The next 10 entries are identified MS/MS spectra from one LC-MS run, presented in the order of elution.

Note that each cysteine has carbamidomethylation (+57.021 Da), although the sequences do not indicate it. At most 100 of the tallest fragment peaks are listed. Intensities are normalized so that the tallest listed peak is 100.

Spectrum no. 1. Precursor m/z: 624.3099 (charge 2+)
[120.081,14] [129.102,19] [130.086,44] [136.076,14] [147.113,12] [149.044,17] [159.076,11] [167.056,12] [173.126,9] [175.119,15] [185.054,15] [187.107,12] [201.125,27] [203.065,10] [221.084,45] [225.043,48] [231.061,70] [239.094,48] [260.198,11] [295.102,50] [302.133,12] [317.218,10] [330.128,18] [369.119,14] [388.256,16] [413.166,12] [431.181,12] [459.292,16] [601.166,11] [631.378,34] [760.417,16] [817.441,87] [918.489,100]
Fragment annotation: y1+ (147.113), y2+ (260.198), y3+ (317.218), y4+ (388.256), y5+ (459.292), y7+ (631.378), y8+ (760.417), y9+ (817.441), y10+ (918.489), b2+ (231.061), b3+ (330.128), b4+ (431.181), y1-H2O+ (129.102), y1-NH3+ (130.086), b4-H2O+ (413.166), a2+ (203.065), a3+ (302.133), int. TG (159.076), int. VT (201.125)
Proposed peptides: {"DDVTGEATAAGLK": 0.99}
Modifications: none
Elemental formula: C51H86N14O22
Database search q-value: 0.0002

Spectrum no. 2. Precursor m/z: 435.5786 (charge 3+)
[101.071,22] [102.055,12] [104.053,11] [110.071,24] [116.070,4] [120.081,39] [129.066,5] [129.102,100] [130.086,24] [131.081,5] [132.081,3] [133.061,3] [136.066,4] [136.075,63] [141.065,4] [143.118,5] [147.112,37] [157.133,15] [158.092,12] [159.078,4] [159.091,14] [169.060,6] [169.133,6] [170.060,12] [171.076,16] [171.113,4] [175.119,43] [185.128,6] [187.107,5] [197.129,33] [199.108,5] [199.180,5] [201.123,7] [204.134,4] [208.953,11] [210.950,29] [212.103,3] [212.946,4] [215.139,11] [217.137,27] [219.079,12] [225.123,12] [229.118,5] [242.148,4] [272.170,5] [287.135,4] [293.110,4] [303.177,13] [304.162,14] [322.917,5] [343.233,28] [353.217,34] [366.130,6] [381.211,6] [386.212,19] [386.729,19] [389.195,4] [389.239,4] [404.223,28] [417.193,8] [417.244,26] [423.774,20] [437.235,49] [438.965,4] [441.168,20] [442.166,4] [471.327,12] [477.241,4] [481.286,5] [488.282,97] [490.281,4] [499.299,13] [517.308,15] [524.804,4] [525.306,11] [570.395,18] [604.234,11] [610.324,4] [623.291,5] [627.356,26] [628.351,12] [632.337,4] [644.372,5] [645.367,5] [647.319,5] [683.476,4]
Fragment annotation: y1+ (147.112), y3+ (343.233), y4+ (471.327), y5+ (570.395), y6+ (683.476), y7++ (423.774), y8++ (481.286), y9++ (524.804), y1-H2O+ (129.102), y1-NH3+ (130.086), b2-NH3+ (169.060), b5-H2O+ (441.168), b6-H2O+ (604.234), a1+ (101.071), a2+ (158.092), int. SDY (366.130), Y immonium (136.075)
Proposed peptides: {"QGASDYIVKPVK": 0.99}
Modifications: none
Elemental formula: C59H97N15O18
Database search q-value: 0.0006

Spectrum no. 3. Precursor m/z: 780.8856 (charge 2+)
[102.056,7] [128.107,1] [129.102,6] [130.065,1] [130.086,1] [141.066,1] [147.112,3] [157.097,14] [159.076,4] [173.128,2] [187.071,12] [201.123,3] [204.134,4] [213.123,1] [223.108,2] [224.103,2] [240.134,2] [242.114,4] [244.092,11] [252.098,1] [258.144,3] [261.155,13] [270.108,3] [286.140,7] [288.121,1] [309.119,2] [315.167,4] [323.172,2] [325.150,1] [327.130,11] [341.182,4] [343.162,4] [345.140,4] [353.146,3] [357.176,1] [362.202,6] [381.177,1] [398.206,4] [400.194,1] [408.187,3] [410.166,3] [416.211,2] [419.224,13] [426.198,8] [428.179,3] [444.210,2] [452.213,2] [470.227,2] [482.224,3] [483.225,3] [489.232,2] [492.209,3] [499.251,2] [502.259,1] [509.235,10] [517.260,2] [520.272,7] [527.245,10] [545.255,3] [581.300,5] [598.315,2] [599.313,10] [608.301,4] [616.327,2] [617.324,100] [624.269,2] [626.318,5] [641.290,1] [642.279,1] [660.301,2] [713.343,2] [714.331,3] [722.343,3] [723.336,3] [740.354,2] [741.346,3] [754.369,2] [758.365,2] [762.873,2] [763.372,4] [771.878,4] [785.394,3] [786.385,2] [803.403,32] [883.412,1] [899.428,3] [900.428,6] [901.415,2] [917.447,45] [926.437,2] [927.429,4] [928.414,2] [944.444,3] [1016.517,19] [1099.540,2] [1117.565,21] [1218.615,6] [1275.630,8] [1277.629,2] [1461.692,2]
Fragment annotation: y1+ (147.112), y2+ (204.134), y3+ (261.155), y4+ (362.202), y5+ (419.224), y6+ (520.272), y7+ (617.324), y8+ (803.403), y9+ (917.447), y10+ (1016.517), y11+ (1117.565), y12+ (1218.615), y13+ (1275.630), y15+ (1461.692), b2+ (157.097), b3+ (286.140), b4+ (343.162), b5+ (444.210), b6+ (545.255), b8+ (758.365), b9+ (944.444), y1-NH3+ (130.086), y6-H2O+ (502.259), y7-H2O+ (599.313), y8-H2O+ (785.394), y9-H2O+ (899.428), y9-NH3+ (900.428), y15-H2O++ (722.343), b4-H2O+ (325.150), b5-H2O+ (426.198), b6-H2O+ (527.245), b7-H2O+ (626.318), b8-H2O+ (740.354), b8-NH3+ (741.346), b9-H2O+ (926.437), a2+ (129.102), a3+ (258.144), a4+ (315.167), a5+ (416.211), a6+ (517.260), p-H2O++ (771.878), int. GT-H2O (141.066), int. GT (159.076), int. TV-CO (173.128), int. GE (187.071), int. TV (201.123), int. GEG (244.092), int. EGT-H2O (270.108), int. EGT (288.121), int. GEGT (345.140), int. PTGT (357.176), int. VNW (400.194), E immonium (102.056)
Proposed peptides: {"VGEGTTVNWPTGTGGK": 0.99}
Modifications: none
Elemental formula: C67H105N19O24
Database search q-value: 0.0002

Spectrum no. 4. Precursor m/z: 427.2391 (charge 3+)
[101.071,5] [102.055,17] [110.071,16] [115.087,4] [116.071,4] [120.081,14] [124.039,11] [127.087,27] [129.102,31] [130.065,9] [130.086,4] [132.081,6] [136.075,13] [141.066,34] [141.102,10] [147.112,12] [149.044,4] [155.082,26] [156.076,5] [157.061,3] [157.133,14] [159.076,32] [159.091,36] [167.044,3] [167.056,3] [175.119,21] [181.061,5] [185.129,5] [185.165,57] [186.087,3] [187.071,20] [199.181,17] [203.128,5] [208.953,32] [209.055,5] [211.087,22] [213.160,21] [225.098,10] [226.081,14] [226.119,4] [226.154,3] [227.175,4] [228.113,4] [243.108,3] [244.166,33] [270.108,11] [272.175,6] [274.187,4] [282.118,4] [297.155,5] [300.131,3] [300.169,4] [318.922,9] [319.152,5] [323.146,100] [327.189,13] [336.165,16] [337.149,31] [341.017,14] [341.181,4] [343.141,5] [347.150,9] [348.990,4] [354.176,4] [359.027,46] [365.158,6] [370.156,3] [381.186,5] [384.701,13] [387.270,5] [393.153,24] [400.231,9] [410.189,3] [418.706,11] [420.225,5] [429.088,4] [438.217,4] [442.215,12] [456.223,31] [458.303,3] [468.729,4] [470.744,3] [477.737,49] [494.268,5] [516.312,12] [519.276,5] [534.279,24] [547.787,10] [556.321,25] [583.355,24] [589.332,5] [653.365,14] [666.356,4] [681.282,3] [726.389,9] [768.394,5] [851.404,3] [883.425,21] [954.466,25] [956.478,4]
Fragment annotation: y1+ (175.119), y2+ (274.187), y3+ (387.270), y4+ (516.312), y5+ (653.365), y5++ (327.189), y6+ (768.394), y6++ (384.701), y7+ (883.425), y7++ (442.215), y8+ (954.466), y8++ (477.737), y9++ (534.279), b2+ (213.160), y8-H2O++ (468.729), b8-H2O++ (438.217), a2+ (185.165), E immonium (102.055), H immonium (110.071)
Proposed peptides: {"VLIADDHEIVR": 0.99}
Modifications: none
Elemental formula: C56H94N16O18
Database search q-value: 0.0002

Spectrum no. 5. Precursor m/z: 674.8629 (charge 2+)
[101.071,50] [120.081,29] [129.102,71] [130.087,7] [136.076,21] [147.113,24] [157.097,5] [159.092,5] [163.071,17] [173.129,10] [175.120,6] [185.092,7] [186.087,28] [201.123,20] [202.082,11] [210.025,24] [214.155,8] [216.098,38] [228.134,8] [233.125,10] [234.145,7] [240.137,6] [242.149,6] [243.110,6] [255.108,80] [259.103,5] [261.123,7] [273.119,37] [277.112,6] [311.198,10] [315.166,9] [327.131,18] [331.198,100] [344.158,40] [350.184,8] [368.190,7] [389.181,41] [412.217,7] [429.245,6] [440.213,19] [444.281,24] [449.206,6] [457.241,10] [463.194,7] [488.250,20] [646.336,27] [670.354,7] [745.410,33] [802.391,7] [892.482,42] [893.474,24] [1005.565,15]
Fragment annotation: y1+ (147.113), y2+ (234.145), y3+ (331.198), y4+ (444.281), y6+ (646.336), y7+ (745.410), y8+ (892.482), y9+ (1005.565), b2+ (216.098), b3+ (344.158), b4+ (457.241), y1-H2O+ (129.102), y1-NH3+ (130.087), b3-NH3+ (327.131), b4-NH3+ (440.213), a4+ (429.245), int. PS-CO (157.097), int. PS (185.092), int. QL-CO (214.155), int. QL (242.149), int. NQ (243.110), int. FVSD (449.206), Q immonium (101.071), F immonium (120.081)
Proposed peptides: {"TNQLFVSDIPSK": 0.90}
Modifications: none
Elemental formula: C60H97N15O20
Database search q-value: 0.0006

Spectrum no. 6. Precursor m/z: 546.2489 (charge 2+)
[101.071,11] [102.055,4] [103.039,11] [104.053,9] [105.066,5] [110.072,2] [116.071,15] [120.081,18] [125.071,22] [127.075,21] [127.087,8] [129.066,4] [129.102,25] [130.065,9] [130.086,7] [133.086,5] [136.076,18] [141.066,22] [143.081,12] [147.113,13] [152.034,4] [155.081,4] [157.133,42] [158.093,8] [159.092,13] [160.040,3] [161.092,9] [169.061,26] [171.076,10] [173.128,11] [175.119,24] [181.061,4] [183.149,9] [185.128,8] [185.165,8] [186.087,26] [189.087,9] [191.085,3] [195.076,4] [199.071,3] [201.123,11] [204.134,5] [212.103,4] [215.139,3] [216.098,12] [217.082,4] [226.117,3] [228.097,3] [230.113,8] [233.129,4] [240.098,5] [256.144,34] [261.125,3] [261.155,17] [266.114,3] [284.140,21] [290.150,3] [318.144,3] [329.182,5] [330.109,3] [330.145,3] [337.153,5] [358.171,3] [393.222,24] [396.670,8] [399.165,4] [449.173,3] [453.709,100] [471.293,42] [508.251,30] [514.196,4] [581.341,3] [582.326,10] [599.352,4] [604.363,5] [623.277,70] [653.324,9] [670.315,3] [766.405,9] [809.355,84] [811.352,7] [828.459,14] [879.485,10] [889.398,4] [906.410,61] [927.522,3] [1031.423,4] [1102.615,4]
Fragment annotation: y1+ (175.119), y3+ (393.222), y4+ (508.251), y5+ (623.277), y6+ (809.355), y7+ (906.410), y7++ (453.709), b2+ (186.087), y6-NH3++ (396.670), b2-NH3+ (169.061), b3-NH3+ (266.114), a2+ (158.093), int. NP (212.103), int. PW-CO (256.144), int. PW (284.140), int. PWD (399.165), int. PWDD (514.196), F immonium (120.081), W immonium (159.092)
Proposed peptides: {"ANPWDDFAR": 0.99}
Modifications: none
Elemental formula: C49H66N14O15
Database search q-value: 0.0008

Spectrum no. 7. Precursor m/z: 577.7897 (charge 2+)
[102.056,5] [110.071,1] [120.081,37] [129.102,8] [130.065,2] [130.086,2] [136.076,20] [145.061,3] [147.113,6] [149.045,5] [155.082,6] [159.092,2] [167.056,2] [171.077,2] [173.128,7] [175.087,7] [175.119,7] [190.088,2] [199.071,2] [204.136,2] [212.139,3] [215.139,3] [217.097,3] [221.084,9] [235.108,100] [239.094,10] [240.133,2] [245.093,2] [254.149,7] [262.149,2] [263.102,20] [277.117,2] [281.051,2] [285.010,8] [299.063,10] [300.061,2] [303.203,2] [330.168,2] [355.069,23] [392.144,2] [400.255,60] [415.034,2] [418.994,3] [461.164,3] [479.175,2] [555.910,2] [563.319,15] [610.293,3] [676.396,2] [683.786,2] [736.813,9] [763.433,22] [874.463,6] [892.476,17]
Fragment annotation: y1+ (147.113), y3+ (303.203), y4+ (400.255), y5+ (563.319), y6+ (676.396), y7+ (763.433), y8+ (892.476), b2+ (263.102), b3+ (392.144), b4+ (479.175), y1-H2O+ (129.102), y1-NH3+ (130.086), y8-H2O+ (874.463), b2-H2O+ (245.093), b4-H2O+ (461.164), a2+ (235.108), int. PG (155.082), int. PGV (254.149), int. FE (277.117), int. ESL (330.168), E immonium (102.056), F immonium (120.081), Y immonium (136.076)
Proposed peptides: {"DFESLYPGVK": 0.99}
Modifications: none
Elemental formula: C54H79N11O17
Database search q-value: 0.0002

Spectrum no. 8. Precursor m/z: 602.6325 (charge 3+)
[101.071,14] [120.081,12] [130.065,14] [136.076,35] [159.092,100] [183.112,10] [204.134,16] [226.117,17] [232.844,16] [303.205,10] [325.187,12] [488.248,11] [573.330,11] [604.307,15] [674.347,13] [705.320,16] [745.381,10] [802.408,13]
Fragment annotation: y2+ (204.134), y3+ (303.205), y7+ (674.347), y8+ (745.381), y9+ (802.408), b6+ (705.320), Q immonium (101.071), Y immonium (136.076), W immonium (159.092)
Proposed peptides: {"YNNVVDIWGAAGDQVGK": 0.90}
Modifications: none
Elemental formula: C80H120N22O26
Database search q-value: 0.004

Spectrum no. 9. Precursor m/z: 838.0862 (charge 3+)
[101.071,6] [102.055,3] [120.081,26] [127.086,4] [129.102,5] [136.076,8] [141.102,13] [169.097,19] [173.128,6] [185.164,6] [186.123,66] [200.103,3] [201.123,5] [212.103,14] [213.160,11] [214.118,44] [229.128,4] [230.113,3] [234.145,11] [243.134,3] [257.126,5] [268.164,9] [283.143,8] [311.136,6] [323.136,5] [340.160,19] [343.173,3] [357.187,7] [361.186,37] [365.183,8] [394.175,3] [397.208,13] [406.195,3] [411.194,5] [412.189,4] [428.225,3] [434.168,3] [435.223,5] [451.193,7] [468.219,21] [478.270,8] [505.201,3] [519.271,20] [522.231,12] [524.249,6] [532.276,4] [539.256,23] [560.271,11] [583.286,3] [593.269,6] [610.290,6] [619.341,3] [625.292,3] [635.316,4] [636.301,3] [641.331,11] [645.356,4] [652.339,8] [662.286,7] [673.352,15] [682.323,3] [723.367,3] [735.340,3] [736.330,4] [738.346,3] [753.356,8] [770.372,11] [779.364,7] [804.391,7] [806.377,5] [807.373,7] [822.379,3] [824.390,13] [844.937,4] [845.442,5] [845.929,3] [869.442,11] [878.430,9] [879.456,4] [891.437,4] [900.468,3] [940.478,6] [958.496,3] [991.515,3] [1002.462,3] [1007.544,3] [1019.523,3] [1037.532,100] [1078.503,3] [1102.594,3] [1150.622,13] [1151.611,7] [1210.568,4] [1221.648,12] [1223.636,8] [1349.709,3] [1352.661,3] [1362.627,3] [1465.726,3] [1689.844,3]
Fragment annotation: y2+ (234.145), y3+ (365.183), y4+ (478.270), y5+ (641.331), y6+ (770.372), y7+ (869.442), y7++ (435.223), y8+ (940.478), y9+ (1037.532), y9++ (519.271), y10+ (1150.622), y11+ (1221.648), y12+ (1349.709), y15++ (844.937), b2+ (214.118), b3+ (361.186), b4+ (524.249), b5+ (625.292), b6+ (682.323), b7+ (753.356), b8+ (824.390), b13+ (1362.627), y1-H2O+ (129.102), y9-H2O+ (1019.523), b3-H2O+ (343.173), b7-H2O+ (735.340), b7-NH3+ (736.330), b8-H2O+ (806.377), b8-NH3+ (807.373), a2+ (186.123), int. AP-CO (141.102), int. AP (169.097), int. QA (200.103), int. PN (212.103), int. QQ-CO (229.128), int. TGA (230.113), int. QQ (257.126), int. PAV (268.164), int. FY-CO (283.143), int. FY (311.136), int. PNQ (340.160), int. FYT-H2O (394.175), int. PAVE (397.208), int. EYL (406.195), int. APNQ (411.194), int. FYT (412.189), int. PNQQ (468.219), int. PNQQA (539.256), int. PAVEY (560.271), int. PNQQAI (652.339), int. PAVEYL (673.352), Q immonium (101.071), E immonium (102.055), F immonium (120.081), Y immonium (136.076), y15++ M+1 (845.442)
Proposed peptides: {"NVFYTGAAPNQQAIPAVEYLMSK": 0.99}
Modifications: none
Elemental formula: C114H174N28O34S
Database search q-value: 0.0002

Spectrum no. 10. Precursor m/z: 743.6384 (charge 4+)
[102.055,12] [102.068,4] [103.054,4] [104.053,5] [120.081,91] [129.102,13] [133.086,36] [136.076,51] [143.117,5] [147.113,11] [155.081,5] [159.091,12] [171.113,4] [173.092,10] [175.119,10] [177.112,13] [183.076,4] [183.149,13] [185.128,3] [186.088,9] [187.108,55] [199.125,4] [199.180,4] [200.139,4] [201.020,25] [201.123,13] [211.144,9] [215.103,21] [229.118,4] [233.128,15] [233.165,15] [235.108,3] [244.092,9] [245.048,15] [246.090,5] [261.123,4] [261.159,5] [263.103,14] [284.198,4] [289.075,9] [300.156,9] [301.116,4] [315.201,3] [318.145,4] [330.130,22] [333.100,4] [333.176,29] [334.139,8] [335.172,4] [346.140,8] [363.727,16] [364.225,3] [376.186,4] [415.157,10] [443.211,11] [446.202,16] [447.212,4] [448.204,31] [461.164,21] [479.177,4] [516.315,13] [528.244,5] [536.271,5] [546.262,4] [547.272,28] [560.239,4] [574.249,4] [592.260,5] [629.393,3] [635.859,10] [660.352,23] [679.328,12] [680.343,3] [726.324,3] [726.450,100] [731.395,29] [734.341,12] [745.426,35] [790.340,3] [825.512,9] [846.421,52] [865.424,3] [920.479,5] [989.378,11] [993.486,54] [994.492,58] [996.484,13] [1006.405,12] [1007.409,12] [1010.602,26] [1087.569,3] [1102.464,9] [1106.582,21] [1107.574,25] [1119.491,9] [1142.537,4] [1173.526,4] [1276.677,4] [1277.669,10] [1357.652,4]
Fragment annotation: y1+ (175.119), y4+ (516.315), y5+ (629.393), y5++ (315.201), y6+ (726.450), y6++ (363.727), y7+ (825.512), y9+ (1010.602), y11++ (635.859), b2+ (215.103), b3+ (330.130), b4+ (443.211), b10+ (1173.526), b12+ (1357.652), b12++ (679.328), a2+ (187.108), int. IAV (284.198), int. DIA (300.156), int. PYG (318.145), int. DLF (376.186), int. PYGQ (446.202), E immonium (102.055), M immonium (104.053), F immonium (120.081), Y immonium (136.076)
Proposed peptides: {"DVDLFNKPEDIAVMNPYGQVPILVER": 0.90}
Modifications: none
Elemental formula: C134H211N33O41S
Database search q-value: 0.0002

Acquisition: Digestion: trypsin. Fragmentation: HCD; instrument: Q Exactive HF.